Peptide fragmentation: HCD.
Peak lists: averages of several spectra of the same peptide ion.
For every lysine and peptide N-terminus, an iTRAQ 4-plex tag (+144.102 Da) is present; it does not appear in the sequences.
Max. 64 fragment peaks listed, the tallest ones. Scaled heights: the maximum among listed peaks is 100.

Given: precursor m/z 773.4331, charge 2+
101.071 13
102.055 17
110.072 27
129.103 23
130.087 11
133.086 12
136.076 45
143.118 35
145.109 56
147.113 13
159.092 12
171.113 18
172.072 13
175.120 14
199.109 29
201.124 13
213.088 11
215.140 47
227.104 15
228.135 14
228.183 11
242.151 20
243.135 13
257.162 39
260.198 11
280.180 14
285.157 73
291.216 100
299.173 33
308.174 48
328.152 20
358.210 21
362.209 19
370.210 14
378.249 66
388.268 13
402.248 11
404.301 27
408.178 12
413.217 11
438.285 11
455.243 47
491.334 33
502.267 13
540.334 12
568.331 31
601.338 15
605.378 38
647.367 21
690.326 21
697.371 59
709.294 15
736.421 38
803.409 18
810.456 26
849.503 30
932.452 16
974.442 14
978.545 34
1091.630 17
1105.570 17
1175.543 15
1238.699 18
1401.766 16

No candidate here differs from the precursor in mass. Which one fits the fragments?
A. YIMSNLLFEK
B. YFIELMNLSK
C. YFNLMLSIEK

The answer is B.

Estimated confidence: confident
Annotation: 102.055 is immonium E, 136.076 is immonium Y, 145.109 is intact tag, 201.124 is internal-LS, 215.140 is internal-IE-CO, 228.135 is internal-NL, 243.135 is internal-IE, 280.180 is a_1, 291.216 is y_1, 308.174 is b_1, 378.249 is y_2, 455.243 is b_2, 491.334 is y_3, 540.334 is a_3, 568.331 is b_3, 605.378 is y_4, 697.371 is b_4, 736.421 is y_5, 810.456 is b_5, 849.503 is y_6, 978.545 is y_7, 1091.630 is y_8, 1238.699 is y_9